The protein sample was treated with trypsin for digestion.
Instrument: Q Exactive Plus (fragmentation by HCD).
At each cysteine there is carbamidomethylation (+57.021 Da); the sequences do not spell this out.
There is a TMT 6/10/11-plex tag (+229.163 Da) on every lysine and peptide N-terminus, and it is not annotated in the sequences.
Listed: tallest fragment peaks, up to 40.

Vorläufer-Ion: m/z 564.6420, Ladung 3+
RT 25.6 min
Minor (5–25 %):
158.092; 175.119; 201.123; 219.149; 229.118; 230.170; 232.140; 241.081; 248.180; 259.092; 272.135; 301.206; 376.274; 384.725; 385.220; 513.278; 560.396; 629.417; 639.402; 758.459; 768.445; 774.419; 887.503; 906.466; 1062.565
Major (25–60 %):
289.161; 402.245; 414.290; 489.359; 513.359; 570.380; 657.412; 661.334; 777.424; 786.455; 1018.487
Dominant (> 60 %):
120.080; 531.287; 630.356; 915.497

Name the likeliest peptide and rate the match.
AIVGSEEFVEIGGR
How sure: confident

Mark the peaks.
immonium F = 120.080, y1-NH3 = 158.092, y1 = 175.119, int. VE-CO = 201.123, int. VE = 229.118, tag ion = 230.170, y2 = 232.140, int. EE-H2O = 241.081, int. EE = 259.092, y3-NH3 = 272.135, y3 = 289.161, b1 = 301.206, y4-NH3 = 385.220, y4 = 402.245, b2 = 414.290, y5-H2O = 513.278, b3 = 513.359, y5 = 531.287, b4 = 570.380, a5 = 629.417, y6 = 630.356, b5-H2O = 639.402, b5 = 657.412, a6 = 758.459, b6-H2O = 768.445, y7 = 777.424, b6 = 786.455, a7 = 887.503, y8 = 906.466, b7 = 915.497, y9-NH3 = 1018.487, b8 = 1062.565

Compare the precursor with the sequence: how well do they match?
Taking 564.6437 as the calculated m/z, the error equals -3.0 ppm.